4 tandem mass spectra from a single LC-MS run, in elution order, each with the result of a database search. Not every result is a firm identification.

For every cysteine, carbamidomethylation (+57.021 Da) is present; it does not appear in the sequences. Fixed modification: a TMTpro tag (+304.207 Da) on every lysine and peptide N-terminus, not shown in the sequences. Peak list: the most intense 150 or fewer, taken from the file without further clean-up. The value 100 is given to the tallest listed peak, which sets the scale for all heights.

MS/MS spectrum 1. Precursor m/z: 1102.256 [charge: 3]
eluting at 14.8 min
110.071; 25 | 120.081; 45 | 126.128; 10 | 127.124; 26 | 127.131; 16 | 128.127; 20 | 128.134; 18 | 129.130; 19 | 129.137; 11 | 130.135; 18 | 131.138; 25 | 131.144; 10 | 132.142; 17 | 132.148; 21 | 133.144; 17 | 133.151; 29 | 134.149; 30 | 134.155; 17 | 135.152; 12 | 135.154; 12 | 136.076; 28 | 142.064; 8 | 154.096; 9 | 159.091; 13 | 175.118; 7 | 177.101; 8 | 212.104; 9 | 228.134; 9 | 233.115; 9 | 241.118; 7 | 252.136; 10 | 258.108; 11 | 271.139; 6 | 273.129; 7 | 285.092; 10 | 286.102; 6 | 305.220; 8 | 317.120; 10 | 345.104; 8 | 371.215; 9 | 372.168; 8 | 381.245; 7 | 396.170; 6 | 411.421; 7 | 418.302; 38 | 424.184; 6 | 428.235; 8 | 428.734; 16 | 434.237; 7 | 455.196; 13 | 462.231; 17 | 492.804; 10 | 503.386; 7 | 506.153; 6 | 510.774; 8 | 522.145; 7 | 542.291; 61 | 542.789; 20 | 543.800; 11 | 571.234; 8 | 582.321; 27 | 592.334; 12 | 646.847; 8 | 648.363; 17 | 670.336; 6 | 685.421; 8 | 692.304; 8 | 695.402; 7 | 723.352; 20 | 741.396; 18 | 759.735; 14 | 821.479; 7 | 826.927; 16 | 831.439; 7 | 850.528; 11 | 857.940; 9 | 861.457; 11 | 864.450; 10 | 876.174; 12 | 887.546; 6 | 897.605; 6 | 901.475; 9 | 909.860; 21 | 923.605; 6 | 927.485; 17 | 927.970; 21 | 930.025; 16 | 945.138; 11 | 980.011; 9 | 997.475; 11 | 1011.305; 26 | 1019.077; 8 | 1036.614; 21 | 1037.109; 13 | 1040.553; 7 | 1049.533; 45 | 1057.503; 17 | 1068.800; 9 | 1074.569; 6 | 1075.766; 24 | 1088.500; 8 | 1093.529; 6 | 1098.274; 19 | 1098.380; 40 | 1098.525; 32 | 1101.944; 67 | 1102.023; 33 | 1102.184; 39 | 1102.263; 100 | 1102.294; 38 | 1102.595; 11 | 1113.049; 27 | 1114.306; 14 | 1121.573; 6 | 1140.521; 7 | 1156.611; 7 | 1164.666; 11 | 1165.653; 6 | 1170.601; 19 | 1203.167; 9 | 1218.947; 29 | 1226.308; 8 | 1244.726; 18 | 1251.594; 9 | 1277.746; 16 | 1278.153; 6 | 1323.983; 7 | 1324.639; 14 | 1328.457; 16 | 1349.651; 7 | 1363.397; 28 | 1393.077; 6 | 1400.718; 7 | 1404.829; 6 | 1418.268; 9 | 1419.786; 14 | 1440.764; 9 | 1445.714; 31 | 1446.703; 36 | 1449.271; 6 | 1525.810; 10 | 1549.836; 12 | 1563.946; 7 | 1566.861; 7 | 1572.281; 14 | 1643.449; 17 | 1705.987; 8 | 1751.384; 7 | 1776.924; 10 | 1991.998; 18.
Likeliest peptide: IITFEQQLPVSANLPPGYLNLNDAESR isolated at M+1
Estimated confidence: more likely than not
Fragment annotation: 120.08 = immonium F | 418.30 = b1 | 1445.71 = y13 | 134.15 = tag reporter | 133.15 = tag reporter | 136.08 = immonium Y | 127.12 = tag reporter | 131.14 = tag reporter | 1036.61 = b6 | 132.15 = tag reporter | 723.35 = y13 2+ | 128.13 = tag reporter | 129.13 = tag reporter | 128.13 = tag reporter | 130.14 = tag reporter | 462.23 = y4 | 134.16 = tag reporter | 132.14 = tag reporter | 133.14 = tag reporter | 1277.75 = b8 | 127.13 = tag reporter | 135.15 = tag reporter | 135.15 = tag reporter | 1164.67 = b7 | 129.14 = tag reporter | 126.13 = tag reporter | 131.14 = tag reporter | 1251.59 = y11 | 503.39 = a2 | 175.12 = y1

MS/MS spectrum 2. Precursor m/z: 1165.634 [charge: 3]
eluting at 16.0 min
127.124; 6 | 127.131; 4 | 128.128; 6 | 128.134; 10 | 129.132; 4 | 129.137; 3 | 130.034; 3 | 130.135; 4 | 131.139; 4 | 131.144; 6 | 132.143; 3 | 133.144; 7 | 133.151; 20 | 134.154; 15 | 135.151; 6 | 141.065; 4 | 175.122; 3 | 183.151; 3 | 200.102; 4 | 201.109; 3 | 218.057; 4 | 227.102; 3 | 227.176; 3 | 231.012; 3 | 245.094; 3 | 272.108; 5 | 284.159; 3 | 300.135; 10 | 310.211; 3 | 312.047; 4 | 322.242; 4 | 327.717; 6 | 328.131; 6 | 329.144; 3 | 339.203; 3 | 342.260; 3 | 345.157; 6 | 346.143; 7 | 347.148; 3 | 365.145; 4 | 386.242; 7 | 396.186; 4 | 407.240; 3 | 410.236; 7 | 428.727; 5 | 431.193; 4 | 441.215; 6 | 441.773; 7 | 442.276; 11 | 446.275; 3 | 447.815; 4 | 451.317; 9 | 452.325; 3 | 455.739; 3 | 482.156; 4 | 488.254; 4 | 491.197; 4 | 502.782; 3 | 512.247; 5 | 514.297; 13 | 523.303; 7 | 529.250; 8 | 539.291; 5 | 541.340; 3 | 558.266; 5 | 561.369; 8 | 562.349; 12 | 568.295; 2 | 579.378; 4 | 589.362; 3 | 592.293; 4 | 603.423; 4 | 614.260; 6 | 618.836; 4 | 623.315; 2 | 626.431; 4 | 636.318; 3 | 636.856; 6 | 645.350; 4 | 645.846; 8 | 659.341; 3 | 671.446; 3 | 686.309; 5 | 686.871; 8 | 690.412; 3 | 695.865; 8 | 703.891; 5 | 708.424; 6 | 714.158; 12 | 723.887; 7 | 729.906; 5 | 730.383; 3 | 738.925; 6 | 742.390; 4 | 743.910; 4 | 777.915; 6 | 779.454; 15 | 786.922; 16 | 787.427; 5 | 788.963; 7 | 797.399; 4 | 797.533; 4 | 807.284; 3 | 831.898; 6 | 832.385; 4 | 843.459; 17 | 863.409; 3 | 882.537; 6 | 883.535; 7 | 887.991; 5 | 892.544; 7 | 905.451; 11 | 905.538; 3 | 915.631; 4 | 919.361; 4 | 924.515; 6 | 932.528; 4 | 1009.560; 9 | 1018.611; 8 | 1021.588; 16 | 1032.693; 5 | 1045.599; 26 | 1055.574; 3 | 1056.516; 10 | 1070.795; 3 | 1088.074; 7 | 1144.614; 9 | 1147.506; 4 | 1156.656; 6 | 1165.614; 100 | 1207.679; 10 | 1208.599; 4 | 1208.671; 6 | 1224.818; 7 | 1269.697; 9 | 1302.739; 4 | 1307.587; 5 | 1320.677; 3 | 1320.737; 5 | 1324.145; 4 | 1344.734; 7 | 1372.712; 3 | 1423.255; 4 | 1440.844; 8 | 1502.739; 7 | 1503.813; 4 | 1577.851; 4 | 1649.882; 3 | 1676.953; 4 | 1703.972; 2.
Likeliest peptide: HVLVEYPM[+15.9949]TLSLAAAQELWELAEQK isolated at M+1
Estimated confidence: highly likely
Also possible: HVLVEYP[+15.9949]MTLSLAAAQELWELAEQK isolated at M+1 (less likely)
Positional isomers that this scan does not fully resolve.
Fragment annotation (top candidate): 1045.60 = b6 | 133.15 = tag reporter | 843.46 = b12-H2O 2+ | 786.92 = b11-H2O 2+ | 1021.59 = y6 | 779.45 = y4 | 134.15 = tag reporter | 514.30 = b6-H2O 2+ | 562.35 = y2-NH3 | 442.28 = b1 | 128.13 = tag reporter | 1207.68 = y7 | 451.32 = y1 | 686.87 = b9-H2O 2+ | 645.85 = b8 2+ isotope | 695.87 = b9 2+ | 561.37 = y2-H2O | 133.14 = tag reporter | 883.54 = b5 isotope | 892.54 = y5 | 523.30 = b6 2+ | 441.77 = b5 2+ | 346.14 = int PM[+15.9949]T | 882.54 = b5 | 708.42 = y3 | 128.13 = tag reporter | 327.72 = b3 2+ | 127.12 = tag reporter | 131.14 = tag reporter | 328.13 = int PM[+15.9949]T-H2O | 135.15 = tag reporter | 887.99 = b13 2+ | 1320.74 = y8 | 787.43 = b11-H2O 2+ isotope | 129.13 = tag reporter | 131.14 = tag reporter | 130.14 = tag reporter | 579.38 = y2 | 645.35 = b8 2+ | 1503.81 = b10 | 1302.74 = y8-H2O | 1577.85 = y10 | 127.13 = tag reporter | 626.43 = a3 | 329.14 = int AQE | 690.41 = y3-H2O | 452.33 = y1 isotope | 659.34 = int PM[+15.9949]TLSL | 502.78 = y6-NH3 2+ | 129.14 = tag reporter | 347.15 = int PM[+15.9949]T isotope | 132.14 = tag reporter | 541.34 = b2 | 1372.71 = b9-H2O

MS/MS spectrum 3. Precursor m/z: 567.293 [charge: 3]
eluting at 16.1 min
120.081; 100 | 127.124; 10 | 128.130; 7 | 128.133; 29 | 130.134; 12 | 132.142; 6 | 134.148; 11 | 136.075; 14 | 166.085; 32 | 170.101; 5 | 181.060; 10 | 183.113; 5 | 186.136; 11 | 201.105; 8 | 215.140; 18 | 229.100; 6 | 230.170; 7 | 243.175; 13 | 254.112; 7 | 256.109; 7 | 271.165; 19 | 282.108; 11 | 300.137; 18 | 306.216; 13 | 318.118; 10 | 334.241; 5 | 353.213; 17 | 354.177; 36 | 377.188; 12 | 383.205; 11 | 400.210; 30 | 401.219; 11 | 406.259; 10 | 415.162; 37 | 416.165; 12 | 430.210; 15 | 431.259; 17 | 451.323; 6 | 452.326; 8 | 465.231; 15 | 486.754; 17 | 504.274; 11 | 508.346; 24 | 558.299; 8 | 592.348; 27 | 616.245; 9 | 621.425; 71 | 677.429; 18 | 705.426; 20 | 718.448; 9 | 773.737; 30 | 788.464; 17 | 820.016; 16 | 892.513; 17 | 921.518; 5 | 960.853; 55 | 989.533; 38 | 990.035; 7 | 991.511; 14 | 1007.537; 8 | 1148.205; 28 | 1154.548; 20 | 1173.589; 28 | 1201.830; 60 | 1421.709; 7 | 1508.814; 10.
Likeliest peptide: TWITNSPMADLF
Estimated confidence: almost certain
Fragment annotation: 120.08 = immonium F | 989.53 = b6-H2O | 415.16 = int PMAD | 166.09 = y1 | 128.13 = tag reporter | 592.35 = b2 | 705.43 = b3 | 300.14 = int PMA | 677.43 = a3 | 788.46 = b4-H2O | 465.23 = y4 | 416.17 = int PMAD isotope | 130.13 = tag reporter | 401.22 = int WIT | 134.15 = tag reporter | 383.21 = int WIT-H2O | 127.12 = tag reporter | 406.26 = b1 | 1007.54 = b6 | 1421.71 = b10 | 128.13 = tag reporter | 132.14 = tag reporter

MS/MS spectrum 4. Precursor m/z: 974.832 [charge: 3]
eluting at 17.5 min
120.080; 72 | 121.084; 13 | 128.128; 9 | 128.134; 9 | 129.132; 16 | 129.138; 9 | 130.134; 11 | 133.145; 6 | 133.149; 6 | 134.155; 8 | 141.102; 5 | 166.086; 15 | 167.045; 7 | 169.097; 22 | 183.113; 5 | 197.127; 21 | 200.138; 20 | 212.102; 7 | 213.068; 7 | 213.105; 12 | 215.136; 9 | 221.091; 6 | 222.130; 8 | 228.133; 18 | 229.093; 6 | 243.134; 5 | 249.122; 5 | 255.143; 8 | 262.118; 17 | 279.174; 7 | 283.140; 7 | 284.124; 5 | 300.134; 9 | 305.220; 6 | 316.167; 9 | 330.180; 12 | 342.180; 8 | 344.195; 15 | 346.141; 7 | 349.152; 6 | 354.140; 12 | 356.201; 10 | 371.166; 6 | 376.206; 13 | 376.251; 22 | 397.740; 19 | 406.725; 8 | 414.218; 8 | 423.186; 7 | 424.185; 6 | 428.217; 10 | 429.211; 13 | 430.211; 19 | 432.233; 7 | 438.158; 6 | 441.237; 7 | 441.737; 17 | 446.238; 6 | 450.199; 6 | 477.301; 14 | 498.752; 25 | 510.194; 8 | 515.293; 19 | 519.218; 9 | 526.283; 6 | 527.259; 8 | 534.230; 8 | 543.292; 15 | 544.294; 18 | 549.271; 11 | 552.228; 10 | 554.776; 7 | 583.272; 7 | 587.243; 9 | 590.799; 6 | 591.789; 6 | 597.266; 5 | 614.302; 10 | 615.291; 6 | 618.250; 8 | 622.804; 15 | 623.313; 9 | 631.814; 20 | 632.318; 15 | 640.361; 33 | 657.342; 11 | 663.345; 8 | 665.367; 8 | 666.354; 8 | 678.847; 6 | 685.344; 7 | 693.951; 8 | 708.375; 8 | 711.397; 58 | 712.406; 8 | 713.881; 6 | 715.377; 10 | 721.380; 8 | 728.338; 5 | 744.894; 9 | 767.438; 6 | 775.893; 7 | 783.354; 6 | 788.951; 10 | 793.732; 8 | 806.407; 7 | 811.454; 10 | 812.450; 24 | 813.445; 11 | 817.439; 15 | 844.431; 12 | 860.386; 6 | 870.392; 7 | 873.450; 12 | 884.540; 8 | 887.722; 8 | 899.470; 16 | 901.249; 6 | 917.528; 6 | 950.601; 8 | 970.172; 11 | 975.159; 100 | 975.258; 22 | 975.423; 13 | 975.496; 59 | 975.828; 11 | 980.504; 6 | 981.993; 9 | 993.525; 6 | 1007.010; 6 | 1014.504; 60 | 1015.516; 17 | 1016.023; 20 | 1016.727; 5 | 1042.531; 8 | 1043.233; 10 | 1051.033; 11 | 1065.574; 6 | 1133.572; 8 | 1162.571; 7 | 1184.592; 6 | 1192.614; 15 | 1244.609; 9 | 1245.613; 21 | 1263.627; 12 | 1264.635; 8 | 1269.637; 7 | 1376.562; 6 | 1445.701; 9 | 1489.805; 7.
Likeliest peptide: ATYATSDFTLLELNNAANPAFNLF
Estimated confidence: highly likely
Fragment annotation: 120.08 = immonium F | 1014.50 = b7 | 711.40 = b4 | 640.36 = b3 | 812.45 = b5 | 376.25 = b1 | 899.47 = b6 | 129.13 = tag reporter | 543.29 = int PAFNL | 166.09 = y1 | 477.30 = b2 | 121.08 = immonium F isotope | 130.13 = tag reporter | 129.14 = tag reporter | 128.13 = tag reporter | 316.17 = int PAF | 1244.61 = b9-H2O | 128.13 = tag reporter | 708.38 = y6 | 134.16 = tag reporter | 712.41 = b4 isotope | 283.14 = int ANP | 423.19 = int YATS | 279.17 = y2 | 133.15 = tag reporter | 371.17 = int NNAA | 446.24 = int AFNL | 133.15 = tag reporter

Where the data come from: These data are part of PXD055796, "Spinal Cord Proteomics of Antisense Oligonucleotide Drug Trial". Biological source: Homo sapiens. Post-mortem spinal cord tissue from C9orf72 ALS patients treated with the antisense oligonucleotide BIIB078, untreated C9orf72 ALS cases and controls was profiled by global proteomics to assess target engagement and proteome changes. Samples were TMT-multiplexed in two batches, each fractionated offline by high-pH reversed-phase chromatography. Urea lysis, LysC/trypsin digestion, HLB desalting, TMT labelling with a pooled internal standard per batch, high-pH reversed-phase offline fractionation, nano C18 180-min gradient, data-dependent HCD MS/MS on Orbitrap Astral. Sample details: run type: fraction series; material: spinal cord tissue; extract: high-pH reversed-phase peptide fraction; fraction: 06. The proteins were cleaved with trypsin. MS/MS on Orbitrap Astral, fragmentation by HCD.